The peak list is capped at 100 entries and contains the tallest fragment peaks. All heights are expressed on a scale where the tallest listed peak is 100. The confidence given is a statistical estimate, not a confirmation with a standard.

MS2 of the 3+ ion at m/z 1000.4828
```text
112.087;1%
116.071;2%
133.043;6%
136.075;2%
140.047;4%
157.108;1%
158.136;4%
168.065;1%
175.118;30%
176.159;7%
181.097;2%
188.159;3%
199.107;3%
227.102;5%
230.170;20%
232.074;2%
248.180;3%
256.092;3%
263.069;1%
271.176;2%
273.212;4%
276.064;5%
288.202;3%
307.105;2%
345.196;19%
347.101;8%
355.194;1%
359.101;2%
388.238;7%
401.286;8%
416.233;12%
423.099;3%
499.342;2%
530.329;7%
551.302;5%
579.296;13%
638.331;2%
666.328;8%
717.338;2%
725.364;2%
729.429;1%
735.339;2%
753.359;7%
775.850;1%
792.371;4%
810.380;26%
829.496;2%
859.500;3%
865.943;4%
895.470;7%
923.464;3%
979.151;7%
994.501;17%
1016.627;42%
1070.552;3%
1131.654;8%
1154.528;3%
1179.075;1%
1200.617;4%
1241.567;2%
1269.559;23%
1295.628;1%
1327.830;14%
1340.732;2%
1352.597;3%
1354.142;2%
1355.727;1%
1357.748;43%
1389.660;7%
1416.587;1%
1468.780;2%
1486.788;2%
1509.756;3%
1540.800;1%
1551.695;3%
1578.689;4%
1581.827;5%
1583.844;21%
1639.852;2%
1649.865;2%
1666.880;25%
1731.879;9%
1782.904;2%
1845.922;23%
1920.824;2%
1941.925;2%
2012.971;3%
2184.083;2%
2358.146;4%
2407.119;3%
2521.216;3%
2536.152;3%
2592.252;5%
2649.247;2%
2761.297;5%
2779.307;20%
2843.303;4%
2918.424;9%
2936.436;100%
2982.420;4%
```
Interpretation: [TMT6plex]-DAYSSGIAC[Carbamidomethyl]DM[Oxidation]PEPEDK[TMT6plex]EELIR 0.99
PTMs: a TMT 6/10/11-plex tag on the N-terminus, carbamidomethylation on C9, oxidation on M11 and a TMT 6/10/11-plex tag on K17
Precursor mass error: -1.3 ppm
Share of listed intensity explained: 59%
Cleavages seen: 19 of 21
From protein: Malic enzyme (NEMVEDRAFT_v1g173675, A7SRZ0)
Residues: 523-544
Measured neutral mass: 2998.427 Da
Peak labels: immonium R-NH3 (112.09), immonium C(cam) (133.04), immonium Y (136.08), y1-H2O (157.11), y1 (175.12), internal-PE-CO (199.11), internal-PE (227.10), whole tag (230.17), internal-AC[Carbamidomethyl] (232.07), internal-DM[Oxidation] (263.07), y2-NH3 (271.18), internal-C[Carbamidomethyl]D (276.06), y2 (288.20), b1 (345.20), internal-AC[Carbamidomethyl]D (347.10), a2 (388.24), y3 (401.29), b2 (416.23), internal-C[Carbamidomethyl]DM[Oxidation] (423.10), y4 (530.33), a3 (551.30), b3 (579.30), a4 (638.33), b4 (666.33), a5 (725.36), internal-K[TMT6plex]EEL (729.43), b5 (753.36), b6-H2O (792.37), b6 (810.38), y12 2+ (865.94), a7 (895.47), b7 (923.46), p-CH4SO 3+ (979.15), b8 (994.50), y6 (1016.63), y7 (1131.65), b9 (1154.53), a10 (1241.57), b10 (1269.56), y9-NH3 (1340.73), b11-CH4SO (1352.60), y9 (1357.75), b11 (1416.59), y10-H2O (1468.78), y10 (1486.79), b13-CH4SO (1578.69), y11 (1583.84), y12-CH4SO (1666.88), y14-CH4SO (1941.93), y15-CH4SO (2012.97)

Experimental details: Sample source (organism): Nematostella vectensis. Sample details: material: decellularized mesoglea (extracellular matrix). Protein digestion was performed with trypsin. What were the spectra measured on? Q Exactive.